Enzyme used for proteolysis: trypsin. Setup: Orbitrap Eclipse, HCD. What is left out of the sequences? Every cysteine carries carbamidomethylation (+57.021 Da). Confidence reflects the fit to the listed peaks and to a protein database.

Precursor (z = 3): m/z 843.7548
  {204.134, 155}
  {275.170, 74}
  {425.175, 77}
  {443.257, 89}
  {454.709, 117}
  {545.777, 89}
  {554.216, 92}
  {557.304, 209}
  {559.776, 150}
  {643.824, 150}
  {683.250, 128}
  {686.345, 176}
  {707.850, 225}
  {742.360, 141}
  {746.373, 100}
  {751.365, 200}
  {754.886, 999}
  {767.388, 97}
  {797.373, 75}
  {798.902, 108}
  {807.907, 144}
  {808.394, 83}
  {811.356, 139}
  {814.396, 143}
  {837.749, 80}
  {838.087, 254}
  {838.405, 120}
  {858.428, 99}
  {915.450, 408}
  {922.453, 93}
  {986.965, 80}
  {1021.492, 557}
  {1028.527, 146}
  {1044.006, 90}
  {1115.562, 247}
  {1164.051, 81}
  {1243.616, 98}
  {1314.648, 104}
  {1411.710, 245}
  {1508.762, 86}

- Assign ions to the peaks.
  204.134 -> y2, 275.170 -> y3, 425.175 -> b4, 443.257 -> y5, 454.709 -> b8^2+, 554.216 -> b5, 557.304 -> y7, 559.776 -> b10^2+, 643.824 -> b12^2+, 683.250 -> b6, 686.345 -> y8, 707.850 -> b13^2+, 742.360 -> b14-H2O^2+, 746.373 -> y16-NH3^2+, 751.365 -> b14^2+, 754.886 -> y16^2+, 797.373 -> y9-NH3, 798.902 -> b15-H2O^2+, 807.907 -> b15^2+, 811.356 -> b7, 814.396 -> y9, 837.749 -> precursor-H2O^3+, 838.087 -> precursor-NH3^3+, 858.428 -> b16^2+, 915.450 -> y10, 922.453 -> b17^2+, 1021.492 -> b9, 1028.527 -> y11, 1044.006 -> b20^2+, 1115.562 -> y12, 1243.616 -> y13, 1314.648 -> y14, 1411.710 -> y15, 1508.762 -> y16

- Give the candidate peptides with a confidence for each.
  TEGHEEKPLPPAQSLTQEGGPAAGK (firm, 99%)

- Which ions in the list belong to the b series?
  b4, b5, b6, b7, b8, b9, b10, b12, b13, b14, b15, b16, b17 and b20.

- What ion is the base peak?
  At m/z 754.886: y16^2+, corresponding to the last 16 residues (PPAQSLTQEGGPAAGK), charge 2+.

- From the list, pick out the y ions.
  y2, y3, y5, y7, y8, y9, y10, y11, y12, y13, y14, y15 and y16.